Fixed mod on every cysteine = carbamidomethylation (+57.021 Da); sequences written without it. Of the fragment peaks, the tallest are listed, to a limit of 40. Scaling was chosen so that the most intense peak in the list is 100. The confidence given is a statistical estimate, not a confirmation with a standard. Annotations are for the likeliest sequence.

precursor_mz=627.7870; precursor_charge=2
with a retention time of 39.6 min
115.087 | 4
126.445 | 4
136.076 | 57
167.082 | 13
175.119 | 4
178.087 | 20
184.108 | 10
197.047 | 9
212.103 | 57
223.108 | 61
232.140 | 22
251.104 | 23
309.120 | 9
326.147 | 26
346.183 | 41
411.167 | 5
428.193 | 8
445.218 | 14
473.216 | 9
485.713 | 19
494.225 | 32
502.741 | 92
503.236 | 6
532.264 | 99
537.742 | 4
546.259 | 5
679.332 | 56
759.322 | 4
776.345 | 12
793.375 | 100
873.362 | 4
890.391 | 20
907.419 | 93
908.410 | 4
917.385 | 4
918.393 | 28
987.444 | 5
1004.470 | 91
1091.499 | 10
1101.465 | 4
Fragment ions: 175.12 (y1+ +R), 232.14 (y2+ +G), 346.18 (y3+ +N), 532.26 (y4+ +W), 679.33 (y5+ +F), 793.38 (y6+ +N), 907.42 (y7+ +N), 1004.47 (y8+ +P), 502.74 (y8++), 1091.50 (y9+ +S), 546.26 (y9++), 251.10 (b2+ +YS), 776.35 (y6-NH3+), 890.39 (y7-NH3+), 987.44 (y8-NH3+), 494.23 (y8-NH3++), 537.74 (y9-NH3++), 223.11 (a2+), 184.11 (int PN-CO), 212.10 (int PN), 326.15 (int PNN), 473.22 (int PNNF), 136.08 (immonium Y)
Candidate: YSPNNFWNGR
Est. probability: 0.99
Elemental formula: C57H75N17O16; Precursor error: +1.3 ppm; Matched intensity: 85%; Bond coverage: 9 of 9; Source protein: F-actin-capping protein subunit alpha (SMACR_06334, A0A8S8ZZZ7); Residues: 152-161; Species: Sordaria macrospora

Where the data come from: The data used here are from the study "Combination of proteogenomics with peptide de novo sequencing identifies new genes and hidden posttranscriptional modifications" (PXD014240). Organism(s): Sordaria macrospora. Conditions of this sample: strain: R19027 (wild type); genotype: wild type; genome: PRJNA391581; material: mycelium; time: 7 days; medium: BMM liquid medium; method: trypsin digestion, pH 8. The sample was digested using trypsin.